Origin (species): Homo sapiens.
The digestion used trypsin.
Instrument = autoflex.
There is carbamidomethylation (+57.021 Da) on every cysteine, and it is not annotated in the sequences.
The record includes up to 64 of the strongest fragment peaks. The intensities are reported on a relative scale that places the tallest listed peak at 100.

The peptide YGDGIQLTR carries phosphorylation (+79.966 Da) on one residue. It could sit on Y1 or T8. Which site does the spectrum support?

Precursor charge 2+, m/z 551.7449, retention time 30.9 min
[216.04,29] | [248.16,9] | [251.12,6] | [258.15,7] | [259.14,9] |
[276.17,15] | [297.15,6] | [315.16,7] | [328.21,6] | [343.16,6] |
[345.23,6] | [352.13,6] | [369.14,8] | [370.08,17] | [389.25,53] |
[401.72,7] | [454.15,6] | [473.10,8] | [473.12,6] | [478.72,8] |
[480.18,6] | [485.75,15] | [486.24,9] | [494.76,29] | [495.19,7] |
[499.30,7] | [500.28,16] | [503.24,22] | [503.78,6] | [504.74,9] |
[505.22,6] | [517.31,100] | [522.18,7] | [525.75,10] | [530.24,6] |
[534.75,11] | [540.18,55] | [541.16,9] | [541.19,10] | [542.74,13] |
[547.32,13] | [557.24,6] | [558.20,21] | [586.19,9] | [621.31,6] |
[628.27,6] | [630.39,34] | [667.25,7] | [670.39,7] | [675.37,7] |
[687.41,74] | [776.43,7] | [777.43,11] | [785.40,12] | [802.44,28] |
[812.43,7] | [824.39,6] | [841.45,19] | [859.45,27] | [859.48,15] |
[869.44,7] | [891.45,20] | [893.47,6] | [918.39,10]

Supporting ion data: y3 at 389.25, y4 at 517.31 and y6 at 687.41. Fit: Y1, not T8. The site is Y1, and the peptide is written Y(+79.97)GDGIQLTR.

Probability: 99%
Fragment ions: a1 = 216.04, y2-H2O = 258.15, y2-NH3 = 259.14, y2 = 276.17, internal-GDGI = 343.16, y3 = 389.25, y7++ = 401.72, b4 = 473.10, y4-H2O = 499.30, y4-NH3 = 500.28, y4 = 517.31, p-H2O++ = 542.74, a5 = 558.20, b5 = 586.19, y5 = 630.39, y6-NH3 = 670.39, y6 = 687.41, y7-NH3 = 785.40, y7 = 802.44, y8-H2O = 841.45, y8 = 859.45